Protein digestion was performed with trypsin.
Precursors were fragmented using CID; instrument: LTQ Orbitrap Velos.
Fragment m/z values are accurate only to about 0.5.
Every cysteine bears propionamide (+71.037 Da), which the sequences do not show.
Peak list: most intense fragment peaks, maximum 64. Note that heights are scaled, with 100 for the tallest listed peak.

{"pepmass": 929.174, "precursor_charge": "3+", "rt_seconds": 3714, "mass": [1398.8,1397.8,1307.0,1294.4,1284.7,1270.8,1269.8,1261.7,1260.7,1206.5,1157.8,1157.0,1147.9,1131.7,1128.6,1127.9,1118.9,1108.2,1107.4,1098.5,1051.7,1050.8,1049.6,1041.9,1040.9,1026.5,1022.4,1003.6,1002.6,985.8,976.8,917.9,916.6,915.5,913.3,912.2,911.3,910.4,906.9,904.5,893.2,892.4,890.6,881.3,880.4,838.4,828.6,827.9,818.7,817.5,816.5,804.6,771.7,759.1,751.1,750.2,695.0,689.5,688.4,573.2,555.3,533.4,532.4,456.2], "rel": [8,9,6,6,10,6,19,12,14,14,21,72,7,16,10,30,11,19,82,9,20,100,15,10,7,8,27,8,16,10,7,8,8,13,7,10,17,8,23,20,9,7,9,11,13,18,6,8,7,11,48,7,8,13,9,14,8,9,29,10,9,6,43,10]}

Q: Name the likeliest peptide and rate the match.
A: SGETVVIGGLIKDQKEESVQGVPFLR [very strong]

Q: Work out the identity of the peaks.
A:
y19++	1050.8
y20++	1107.4
y21++	1157.0
y7	816.5
y4	532.4
b22++	1127.9
y6	688.4
y18++	1022.4
b13	1269.8
y23+++	838.4
y9	1002.6
y10	1131.7
b20++	1049.6
y22++	1206.5
y11	1260.7
y8	915.5
y13++	759.1
y15++	880.4
y11 isotope	1261.7
y7 isotope	817.5
b5-H2O	456.2
b19++	985.8
b6	573.2
y6 isotope	689.5
b6-H2O	555.3
b14	1397.8
b11	1026.5
y21+++	771.7
y9 isotope	1003.6
y8 isotope	916.6
b14 isotope	1398.8
b17++	892.4
y22+++	804.6
y4 isotope	533.4
b13 isotope	1270.8

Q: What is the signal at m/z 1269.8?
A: The identity of the m/z 1269.8 peak is b13: the first 13 residues (SGETVVIGGLIKD), charge 1+.